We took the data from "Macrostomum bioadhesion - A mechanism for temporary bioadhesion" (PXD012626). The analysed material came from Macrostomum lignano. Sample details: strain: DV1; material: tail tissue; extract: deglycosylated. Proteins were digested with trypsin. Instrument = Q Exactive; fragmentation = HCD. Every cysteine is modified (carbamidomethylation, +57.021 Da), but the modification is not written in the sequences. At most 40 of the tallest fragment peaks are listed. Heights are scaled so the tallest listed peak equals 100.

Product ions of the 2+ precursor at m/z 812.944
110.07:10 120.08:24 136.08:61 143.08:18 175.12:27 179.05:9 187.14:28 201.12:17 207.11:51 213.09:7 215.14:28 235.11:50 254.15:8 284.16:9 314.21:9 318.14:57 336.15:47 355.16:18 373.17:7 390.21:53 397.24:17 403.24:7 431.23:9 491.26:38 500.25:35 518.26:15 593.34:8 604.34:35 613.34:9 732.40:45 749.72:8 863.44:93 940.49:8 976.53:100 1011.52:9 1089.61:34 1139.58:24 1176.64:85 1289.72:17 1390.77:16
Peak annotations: 175.12: y1 +R, 390.21: y4 +GGT, 491.26: y5 +T, 604.34: y6 +L, 732.40: y7 +Q, 863.44: y8 +M, 976.53: y9 +L, 1089.61: y10 +L, 1176.64: y11 +S, 1289.72: y12 +L, 1390.77: y13 +T, 235.11: b2 +AY, 336.15: b3 +T, 318.14: b3-H2O, 431.23: b4-H2O, 518.26: b5-H2O, 207.11: a2, 187.14: internal TL-CO, 201.12: internal LS, 215.14: internal TL, 314.21: internal LSL, 136.08: Y immonium
Proposed peptides:
#1 AYTLSLLMQLTGGTR (0.99)
Mods: none
Molecular formula: C71H121N19O22S
Calculated monoisotopic mass: 1623.8654 Da
Backbone bonds with an ion: 11 of 14
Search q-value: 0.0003
Neutral mass: 1623.873 Da
Order taken from the database: A1-Y2, G12-T14